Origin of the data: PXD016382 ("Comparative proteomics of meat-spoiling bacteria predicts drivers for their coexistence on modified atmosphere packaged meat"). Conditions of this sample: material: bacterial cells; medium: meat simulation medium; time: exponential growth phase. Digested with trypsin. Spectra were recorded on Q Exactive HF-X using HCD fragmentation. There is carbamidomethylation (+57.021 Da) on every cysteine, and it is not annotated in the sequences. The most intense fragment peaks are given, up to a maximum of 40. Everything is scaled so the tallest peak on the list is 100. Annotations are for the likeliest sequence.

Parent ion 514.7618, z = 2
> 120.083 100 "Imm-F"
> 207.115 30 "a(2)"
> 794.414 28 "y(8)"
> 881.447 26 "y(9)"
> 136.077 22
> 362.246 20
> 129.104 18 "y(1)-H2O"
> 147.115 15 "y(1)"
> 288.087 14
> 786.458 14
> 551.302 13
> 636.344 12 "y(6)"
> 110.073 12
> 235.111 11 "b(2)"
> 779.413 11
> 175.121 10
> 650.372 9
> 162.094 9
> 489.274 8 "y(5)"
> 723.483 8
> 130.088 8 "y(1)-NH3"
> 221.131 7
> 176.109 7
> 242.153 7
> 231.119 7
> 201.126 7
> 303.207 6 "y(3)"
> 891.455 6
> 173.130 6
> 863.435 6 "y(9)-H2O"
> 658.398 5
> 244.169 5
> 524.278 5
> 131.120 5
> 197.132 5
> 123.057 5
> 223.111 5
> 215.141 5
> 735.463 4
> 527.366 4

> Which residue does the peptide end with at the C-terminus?
Lysine (K).

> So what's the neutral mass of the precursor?
The value is 1027.509 Da, the product of (m/z − 1.00728) and 2.

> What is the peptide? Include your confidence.
FSGTFGEGVK
Match probability: 99%

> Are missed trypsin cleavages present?
The peptide contains none.

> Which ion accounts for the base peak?
mz=120.083; ion=Imm-F; description=the immonium ion of phenylalanine

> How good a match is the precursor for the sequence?
The m/z should be 514.7560 in theory, so the error is +11.3 ppm.

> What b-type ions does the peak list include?
b2.